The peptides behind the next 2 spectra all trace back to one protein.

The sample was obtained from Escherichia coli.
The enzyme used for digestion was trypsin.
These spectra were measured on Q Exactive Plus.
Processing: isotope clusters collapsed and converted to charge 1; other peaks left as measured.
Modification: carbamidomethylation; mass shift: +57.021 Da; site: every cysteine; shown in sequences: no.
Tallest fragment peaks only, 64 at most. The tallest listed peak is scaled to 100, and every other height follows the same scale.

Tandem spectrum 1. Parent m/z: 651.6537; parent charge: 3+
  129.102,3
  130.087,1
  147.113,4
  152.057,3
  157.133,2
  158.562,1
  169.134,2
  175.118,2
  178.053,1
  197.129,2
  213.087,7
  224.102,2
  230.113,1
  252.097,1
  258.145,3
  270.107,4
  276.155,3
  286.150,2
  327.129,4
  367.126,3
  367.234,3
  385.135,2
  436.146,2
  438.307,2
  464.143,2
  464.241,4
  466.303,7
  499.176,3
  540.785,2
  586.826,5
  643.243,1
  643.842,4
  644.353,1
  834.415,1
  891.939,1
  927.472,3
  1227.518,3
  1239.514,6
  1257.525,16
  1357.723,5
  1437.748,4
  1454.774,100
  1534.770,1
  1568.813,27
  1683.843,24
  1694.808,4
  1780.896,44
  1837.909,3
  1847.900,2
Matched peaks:
y13	1454.774
y16	1780.896
y14	1568.813
y15	1683.843
PD internal	213.087
y10^2	586.826
y12	1357.723
y11^2	643.842
y13-17	1437.748
y1	147.113
PDN internal	327.129
b3	270.107
y1-18	129.102
y17	1837.909
b5	499.176
y2	276.155
b4-18	367.126
y2-18	258.145
b4	385.135
y1-17	130.087
b3-18	252.097
Peptide matches:
  DGPDNPANGPRPLYNVEK | very high

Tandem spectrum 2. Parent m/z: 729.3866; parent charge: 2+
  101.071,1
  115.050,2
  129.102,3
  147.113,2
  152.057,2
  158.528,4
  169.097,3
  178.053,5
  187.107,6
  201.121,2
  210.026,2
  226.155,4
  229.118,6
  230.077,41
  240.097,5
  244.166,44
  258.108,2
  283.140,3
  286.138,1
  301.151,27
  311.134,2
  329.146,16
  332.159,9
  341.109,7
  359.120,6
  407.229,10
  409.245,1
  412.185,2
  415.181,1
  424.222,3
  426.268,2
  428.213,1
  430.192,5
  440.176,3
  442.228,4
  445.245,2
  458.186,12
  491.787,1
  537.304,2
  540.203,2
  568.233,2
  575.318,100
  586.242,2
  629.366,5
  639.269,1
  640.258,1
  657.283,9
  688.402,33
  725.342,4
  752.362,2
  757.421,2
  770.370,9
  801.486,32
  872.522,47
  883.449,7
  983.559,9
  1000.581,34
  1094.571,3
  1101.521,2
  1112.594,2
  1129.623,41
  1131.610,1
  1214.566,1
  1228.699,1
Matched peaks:
y5	575.318
y8	872.522
y2	244.166
y10	1129.623
b3	230.077
y9	1000.581
y6	688.402
y7	801.486
a4	301.151
b4	329.146
b5	458.186
y3	407.229
PAY internal	332.159
b7	657.283
b8	770.370
y9-17	983.559
b9	883.449
VE internal	229.118
a5	430.192
EQ-18 internal	240.097
y2-18	226.155
EQAL internal	442.228
y1-18	129.102
b5-18	440.176
PA internal	169.097
b4-18	311.134
b6	586.242
y1	147.113
b2	115.050
VE-28 internal	201.121
b6-18	568.233
y10-17	1112.594
EQ internal	258.108
LPAY internal	445.245
b8-18	752.362
QALL internal	426.268
b7-18	639.269
imm. Q	101.071
b7-17	640.258
VEQA internal	428.213
y11	1228.699
Peptide matches:
  GGDVEQALLPAYPK | very high

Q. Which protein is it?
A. Membrane protein insertase YidC (yidC, P65625).

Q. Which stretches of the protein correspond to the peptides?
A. GGDVEQALLPAYPK (76-89), DGPDNPANGPRPLYNVEK (118-135).

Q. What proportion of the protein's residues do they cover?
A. Coverage by residue: 32 of 548 (6%).